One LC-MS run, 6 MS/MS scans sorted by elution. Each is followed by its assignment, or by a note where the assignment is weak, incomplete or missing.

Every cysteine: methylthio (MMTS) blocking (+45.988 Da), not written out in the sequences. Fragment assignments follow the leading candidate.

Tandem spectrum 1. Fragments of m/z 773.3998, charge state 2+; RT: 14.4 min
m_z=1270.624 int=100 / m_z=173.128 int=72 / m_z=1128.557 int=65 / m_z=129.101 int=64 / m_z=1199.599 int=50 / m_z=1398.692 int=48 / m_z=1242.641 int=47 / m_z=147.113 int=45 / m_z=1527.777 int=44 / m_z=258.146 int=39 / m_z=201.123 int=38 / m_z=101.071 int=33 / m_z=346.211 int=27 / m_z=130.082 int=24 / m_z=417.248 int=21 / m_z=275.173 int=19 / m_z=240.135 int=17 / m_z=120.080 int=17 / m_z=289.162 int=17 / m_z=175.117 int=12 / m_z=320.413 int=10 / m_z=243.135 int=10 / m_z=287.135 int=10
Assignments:
101.071	Q immonium
129.101	y1-H2O
147.113	y1
173.128	a2
201.123	b2
243.135	int. EL
258.146	y2-NH3
275.173	y2
346.211	y3
417.248	y4
1128.557	b10
1199.599	b11
1242.641	a12
1270.624	b12
1398.692	b13
Best hit: TVSPDRTELEAAQK at M+1
Confidence: highly likely
Monoisotopic mass: 1543.7842 Da
Matched intensity: 82%
Source protein: Importin subunit beta-1 (EOD39_6034, A0A444UBZ2)
Stretches of unproven order: T1-V2, S3-E10

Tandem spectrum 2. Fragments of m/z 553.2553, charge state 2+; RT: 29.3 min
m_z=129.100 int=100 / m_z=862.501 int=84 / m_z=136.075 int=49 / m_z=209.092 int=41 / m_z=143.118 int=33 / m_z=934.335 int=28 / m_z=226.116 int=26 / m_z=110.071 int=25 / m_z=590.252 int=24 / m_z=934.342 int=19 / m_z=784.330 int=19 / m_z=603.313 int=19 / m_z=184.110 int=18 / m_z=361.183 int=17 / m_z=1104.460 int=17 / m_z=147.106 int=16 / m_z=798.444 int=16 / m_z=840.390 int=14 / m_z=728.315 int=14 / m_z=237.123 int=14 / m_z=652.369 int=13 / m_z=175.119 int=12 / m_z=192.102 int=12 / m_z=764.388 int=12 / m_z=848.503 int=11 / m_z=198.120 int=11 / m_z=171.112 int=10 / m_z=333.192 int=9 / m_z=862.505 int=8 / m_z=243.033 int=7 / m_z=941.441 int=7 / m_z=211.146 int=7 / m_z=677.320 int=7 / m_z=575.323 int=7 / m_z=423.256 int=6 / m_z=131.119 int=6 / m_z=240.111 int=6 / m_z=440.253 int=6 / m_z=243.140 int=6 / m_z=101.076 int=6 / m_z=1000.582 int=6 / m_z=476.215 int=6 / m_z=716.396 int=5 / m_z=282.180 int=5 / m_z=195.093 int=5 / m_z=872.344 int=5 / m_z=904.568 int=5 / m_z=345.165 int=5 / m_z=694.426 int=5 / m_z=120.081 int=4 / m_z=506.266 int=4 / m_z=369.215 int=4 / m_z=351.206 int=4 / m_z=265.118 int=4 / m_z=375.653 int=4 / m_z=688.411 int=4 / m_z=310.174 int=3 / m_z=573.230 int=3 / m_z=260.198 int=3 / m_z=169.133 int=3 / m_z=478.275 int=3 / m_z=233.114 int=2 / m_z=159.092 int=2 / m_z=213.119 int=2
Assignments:
136.075	Y immonium
159.092	W immonium
237.123	a2
265.118	b2
333.192	y2
677.320	y5
840.390	y6
941.441	y7
Best hit: YTYNTEWK at M+1
Confidence: more likely than not

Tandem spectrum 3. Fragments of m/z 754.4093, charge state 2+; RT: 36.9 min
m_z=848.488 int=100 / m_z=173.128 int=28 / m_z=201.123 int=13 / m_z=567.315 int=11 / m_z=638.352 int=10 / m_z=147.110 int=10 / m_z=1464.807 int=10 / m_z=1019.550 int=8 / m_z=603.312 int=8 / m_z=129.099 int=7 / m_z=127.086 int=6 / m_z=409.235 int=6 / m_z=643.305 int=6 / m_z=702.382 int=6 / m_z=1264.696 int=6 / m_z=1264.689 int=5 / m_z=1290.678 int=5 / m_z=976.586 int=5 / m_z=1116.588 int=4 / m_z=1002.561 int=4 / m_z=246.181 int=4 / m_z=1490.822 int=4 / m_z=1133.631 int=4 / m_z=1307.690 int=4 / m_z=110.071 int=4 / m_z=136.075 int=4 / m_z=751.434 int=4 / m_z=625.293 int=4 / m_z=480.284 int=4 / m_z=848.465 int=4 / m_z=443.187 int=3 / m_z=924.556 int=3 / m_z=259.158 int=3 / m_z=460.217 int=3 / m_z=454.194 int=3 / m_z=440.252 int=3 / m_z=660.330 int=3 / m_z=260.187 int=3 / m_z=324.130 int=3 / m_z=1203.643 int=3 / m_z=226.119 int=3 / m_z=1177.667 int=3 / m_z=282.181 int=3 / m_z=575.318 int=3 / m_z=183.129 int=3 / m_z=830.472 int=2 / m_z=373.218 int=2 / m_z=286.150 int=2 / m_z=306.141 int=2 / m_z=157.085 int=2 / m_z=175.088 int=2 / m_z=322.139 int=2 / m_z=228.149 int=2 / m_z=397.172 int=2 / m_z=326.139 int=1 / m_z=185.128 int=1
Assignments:
136.075	Y immonium
147.110	y1
173.128	a2
185.128	int. LA
201.123	b2
246.181	y2
282.181	int. PLA
286.150	int. NK(carb)
322.139	int. SAY
440.252	int. PLASA
460.217	int. SSNK(carb)
480.284	y4
567.315	y5
603.312	int. PLASAY
638.352	y6
643.305	b6-NH3
660.330	b6
702.382	y13-NH3++
751.434	y7
830.472	y8-H2O
848.488	y8
1002.561	y9-NH3
1116.588	y10-NH3
1133.631	y10
1203.643	y11-NH3
1290.678	y12-NH3
1307.690	y12
Best hit: SLSSNK(carb)PLASAYVK
Confidence: highly likely
Monoisotopic mass: 1506.8042 Da
Matched intensity: 70%
Source protein: Vitellogenin (EOD39_12989, A0A662YPP2)
Stretches of unproven order: S1-L2, N5-K6, A11-Y12

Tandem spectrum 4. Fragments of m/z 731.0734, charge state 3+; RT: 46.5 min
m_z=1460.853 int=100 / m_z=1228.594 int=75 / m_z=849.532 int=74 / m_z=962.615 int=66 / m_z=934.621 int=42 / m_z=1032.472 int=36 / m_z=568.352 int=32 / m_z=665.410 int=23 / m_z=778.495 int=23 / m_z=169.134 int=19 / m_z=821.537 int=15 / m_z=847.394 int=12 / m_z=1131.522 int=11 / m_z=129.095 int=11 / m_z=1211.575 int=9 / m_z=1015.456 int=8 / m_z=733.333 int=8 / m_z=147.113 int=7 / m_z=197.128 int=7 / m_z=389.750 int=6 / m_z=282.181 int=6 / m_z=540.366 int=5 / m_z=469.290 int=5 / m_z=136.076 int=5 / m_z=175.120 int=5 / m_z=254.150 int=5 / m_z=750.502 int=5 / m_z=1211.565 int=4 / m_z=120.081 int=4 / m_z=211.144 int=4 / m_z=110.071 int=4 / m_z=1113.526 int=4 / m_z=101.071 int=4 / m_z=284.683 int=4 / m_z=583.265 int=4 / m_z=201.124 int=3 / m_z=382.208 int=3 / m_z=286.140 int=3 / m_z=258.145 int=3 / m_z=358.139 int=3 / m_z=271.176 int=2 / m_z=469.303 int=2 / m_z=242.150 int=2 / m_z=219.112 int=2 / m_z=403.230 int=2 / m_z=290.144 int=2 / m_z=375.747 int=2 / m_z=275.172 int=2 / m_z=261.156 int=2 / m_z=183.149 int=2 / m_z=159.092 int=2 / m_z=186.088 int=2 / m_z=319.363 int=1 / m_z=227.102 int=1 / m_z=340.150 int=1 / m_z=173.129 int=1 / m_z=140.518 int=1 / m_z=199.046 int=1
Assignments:
101.071	Q immonium
147.113	y1
169.134	int. VP-CO
183.149	int. PL-CO
186.088	int. GQ
197.128	int. VP
211.144	int. PL
242.150	int. IQ
254.150	int. PVG
258.145	y2-NH3
275.172	y2
282.181	int. PLA
284.683	b5++
382.208	int. PVGQ
389.750	b7++
403.230	y3
469.290	b4
540.366	a5
568.352	b5
665.410	b6
750.502	a7
778.495	b7
821.537	a8
847.394	y7
849.532	b8
934.621	a9
962.615	b9
1032.472	y9
1113.526	y10-H2O
1211.565	y11-NH3
1228.594	y11
Best hit: RAIQVPLALPVGQNSNEQQK at M+1
Confidence: almost certain
Monoisotopic mass: 2189.1917 Da
Matched intensity: 71%
Source protein: Vitellogenin (EOD39_12989, A0A662YPP2)
Stretches of unproven order: R1-Q4, P10-V11, G12-Q13, N14-E17

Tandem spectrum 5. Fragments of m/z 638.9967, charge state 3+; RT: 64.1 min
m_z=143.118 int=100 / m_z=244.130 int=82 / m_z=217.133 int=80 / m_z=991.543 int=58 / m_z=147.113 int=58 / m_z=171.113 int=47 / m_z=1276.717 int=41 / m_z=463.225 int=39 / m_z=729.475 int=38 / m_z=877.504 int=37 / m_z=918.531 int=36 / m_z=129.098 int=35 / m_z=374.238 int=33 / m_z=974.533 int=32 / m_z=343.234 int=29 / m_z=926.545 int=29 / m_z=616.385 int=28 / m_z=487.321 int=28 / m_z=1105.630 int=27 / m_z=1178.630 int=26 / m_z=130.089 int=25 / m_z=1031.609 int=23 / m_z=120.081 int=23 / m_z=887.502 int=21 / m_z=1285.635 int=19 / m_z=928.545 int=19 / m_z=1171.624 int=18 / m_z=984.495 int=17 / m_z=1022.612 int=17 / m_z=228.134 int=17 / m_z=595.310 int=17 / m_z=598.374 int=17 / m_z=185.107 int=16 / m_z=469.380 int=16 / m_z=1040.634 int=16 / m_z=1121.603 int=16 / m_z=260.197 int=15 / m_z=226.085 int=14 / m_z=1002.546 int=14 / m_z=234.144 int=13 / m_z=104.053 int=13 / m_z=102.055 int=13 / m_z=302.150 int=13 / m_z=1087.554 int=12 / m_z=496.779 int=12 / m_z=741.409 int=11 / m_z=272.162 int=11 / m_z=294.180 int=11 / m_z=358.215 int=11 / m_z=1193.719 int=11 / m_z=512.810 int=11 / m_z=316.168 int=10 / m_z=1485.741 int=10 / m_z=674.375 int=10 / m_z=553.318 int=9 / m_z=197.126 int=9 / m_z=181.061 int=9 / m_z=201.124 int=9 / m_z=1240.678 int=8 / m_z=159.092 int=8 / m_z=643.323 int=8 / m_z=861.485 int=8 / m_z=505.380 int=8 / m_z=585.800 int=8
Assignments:
104.053	M immonium
130.089	y1-NH3
147.113	y1
159.092	W immonium
217.133	a2
234.144	y2
316.168	b3
585.800	y10++
643.323	y11++
741.409	y6
984.495	y8
1285.635	y11
1485.741	y13
Best hit: MIALSIDSVQDHLAWSK at M+1
Confidence: more likely than not

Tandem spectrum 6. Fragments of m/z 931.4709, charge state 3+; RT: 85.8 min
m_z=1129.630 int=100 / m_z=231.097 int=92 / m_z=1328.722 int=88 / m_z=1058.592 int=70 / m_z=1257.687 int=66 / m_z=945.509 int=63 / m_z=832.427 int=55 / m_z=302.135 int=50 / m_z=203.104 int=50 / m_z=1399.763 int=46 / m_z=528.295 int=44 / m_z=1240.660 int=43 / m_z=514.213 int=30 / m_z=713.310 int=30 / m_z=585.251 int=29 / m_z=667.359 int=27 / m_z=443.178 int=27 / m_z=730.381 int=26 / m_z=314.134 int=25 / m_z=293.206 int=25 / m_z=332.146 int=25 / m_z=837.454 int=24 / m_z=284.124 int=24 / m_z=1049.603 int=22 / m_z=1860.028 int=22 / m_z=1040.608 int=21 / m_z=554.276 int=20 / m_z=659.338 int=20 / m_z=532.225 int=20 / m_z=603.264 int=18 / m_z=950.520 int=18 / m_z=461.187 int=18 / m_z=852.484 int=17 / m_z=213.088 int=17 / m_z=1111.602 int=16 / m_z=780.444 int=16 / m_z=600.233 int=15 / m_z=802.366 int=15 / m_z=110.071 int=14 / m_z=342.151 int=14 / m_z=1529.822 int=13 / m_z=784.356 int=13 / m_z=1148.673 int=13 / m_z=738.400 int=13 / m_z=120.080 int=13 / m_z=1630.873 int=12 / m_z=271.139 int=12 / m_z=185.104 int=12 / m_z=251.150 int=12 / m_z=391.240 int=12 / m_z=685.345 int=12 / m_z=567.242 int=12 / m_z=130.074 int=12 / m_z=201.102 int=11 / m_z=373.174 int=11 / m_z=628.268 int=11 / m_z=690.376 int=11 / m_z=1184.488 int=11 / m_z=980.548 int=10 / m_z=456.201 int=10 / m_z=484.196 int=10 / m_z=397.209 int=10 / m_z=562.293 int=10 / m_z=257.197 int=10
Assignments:
120.080	b2-NH3++
628.268	b11-NH3++
690.376	y6
837.454	y7
950.520	y8
1049.603	y9
1148.673	y10
1184.488	b10-NH3
Best hit: RVNENEDDQTAADLAVVLFETATLR at M+2
Confidence: about even

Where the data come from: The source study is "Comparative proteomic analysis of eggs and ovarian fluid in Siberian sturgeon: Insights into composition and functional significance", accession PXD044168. Sampled organism(s): Acipenser baerii. The digestion used trypsin. The mass spectrometer was Orbitrap Exploris 480.